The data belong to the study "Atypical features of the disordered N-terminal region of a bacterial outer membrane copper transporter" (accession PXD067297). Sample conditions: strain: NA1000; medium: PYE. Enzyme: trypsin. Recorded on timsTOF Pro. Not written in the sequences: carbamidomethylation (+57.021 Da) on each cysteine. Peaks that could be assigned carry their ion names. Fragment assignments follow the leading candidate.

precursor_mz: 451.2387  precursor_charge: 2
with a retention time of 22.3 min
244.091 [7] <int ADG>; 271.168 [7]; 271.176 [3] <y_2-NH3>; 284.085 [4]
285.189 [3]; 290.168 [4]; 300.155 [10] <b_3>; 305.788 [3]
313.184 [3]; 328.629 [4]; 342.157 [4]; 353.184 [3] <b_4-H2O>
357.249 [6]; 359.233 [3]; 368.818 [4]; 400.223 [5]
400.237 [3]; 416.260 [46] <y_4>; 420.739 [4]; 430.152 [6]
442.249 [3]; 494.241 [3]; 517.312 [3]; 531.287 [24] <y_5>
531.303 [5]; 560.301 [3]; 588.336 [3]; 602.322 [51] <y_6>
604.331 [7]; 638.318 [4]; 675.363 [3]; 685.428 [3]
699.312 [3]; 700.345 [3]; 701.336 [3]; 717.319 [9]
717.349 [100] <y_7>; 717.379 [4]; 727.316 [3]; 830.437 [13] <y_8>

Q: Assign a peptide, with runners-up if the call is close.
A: ALDADGALR (very strong, 99%)

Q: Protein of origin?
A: biotin--[biotin carboxyl-carrier protein] ligase (CCNA_02014, A0A0H3C9M0), residues 221 to 229.